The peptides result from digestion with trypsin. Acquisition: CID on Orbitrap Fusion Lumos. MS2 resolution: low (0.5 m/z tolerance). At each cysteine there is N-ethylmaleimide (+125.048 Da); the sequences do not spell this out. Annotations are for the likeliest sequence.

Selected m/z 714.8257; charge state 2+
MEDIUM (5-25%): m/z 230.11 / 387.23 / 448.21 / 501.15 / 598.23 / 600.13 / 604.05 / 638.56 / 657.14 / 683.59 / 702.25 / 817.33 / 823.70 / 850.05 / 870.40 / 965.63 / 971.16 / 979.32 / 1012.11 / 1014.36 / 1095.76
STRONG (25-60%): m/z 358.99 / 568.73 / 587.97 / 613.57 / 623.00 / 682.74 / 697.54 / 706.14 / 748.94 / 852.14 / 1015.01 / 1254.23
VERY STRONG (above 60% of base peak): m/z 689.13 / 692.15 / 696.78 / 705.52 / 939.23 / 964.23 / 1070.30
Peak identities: 387.23 -> y3 +LVR; 501.15 -> y4 +N; 587.97 -> y5 +S; 689.13 -> y6 +T; 852.14 -> y7 +Y; 939.23 -> y8 +S; 1070.30 -> y9 +M; 600.13 -> y10(2+) +E; 657.14 -> y11(2+) +N; 358.99 -> b3 +DNE; 1254.23 -> b11; 705.52 -> parent-H2O(2+)
Top hit: DNEMSYTSNLVR
Certainty: very high
Molecular formula: C58H93N17O23S
Calculated mass: 1427.6351 Da
Precursor mass error: +1.2 ppm
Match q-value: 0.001
Peptide ends: one end was not made by the enzyme